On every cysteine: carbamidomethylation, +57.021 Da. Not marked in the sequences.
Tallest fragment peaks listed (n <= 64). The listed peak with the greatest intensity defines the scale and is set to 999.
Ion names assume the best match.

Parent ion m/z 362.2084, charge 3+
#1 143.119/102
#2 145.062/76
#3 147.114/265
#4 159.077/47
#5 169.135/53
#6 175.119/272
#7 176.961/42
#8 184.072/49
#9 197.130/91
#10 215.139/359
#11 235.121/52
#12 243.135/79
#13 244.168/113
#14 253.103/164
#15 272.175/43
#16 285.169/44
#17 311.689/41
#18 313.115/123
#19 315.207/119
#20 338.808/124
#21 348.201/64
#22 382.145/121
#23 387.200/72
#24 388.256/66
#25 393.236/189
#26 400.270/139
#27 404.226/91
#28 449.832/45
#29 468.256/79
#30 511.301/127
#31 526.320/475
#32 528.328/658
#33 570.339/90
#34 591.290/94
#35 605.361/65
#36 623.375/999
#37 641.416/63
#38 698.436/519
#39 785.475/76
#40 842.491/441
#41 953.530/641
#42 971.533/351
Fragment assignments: 145.062 [internal GS], 147.114 [y1], 215.139 [a2], 243.135 [b2], 244.168 [y2], 285.169 [internal QR], 393.236 [y7^2], 400.270 [y3], 511.301 [y4-NH3], 528.328 [y4], 641.416 [y5], 698.436 [y6], 785.475 [y7], 842.491 [y8], 953.530 [y9-H2O], 971.533 [y9]
ID: LEGSGLQRPK [0.99]
Chemical formula: C46H81N15O15
Theoretical neutral mass: 1083.6037 Da
Protein: Protein-glutamine gamma-glutamyltransferase K (TGM1, P22735)
Location: 728-737
Measured neutral mass: 1083.603 Da

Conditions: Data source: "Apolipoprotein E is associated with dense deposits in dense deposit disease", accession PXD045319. Organism: Homo sapiens. Recorded for this sample: material: laser-microdissected glomeruli (FFPE kidney biopsy); clinical group: C3 glomerulonephritis. The protease here was trypsin.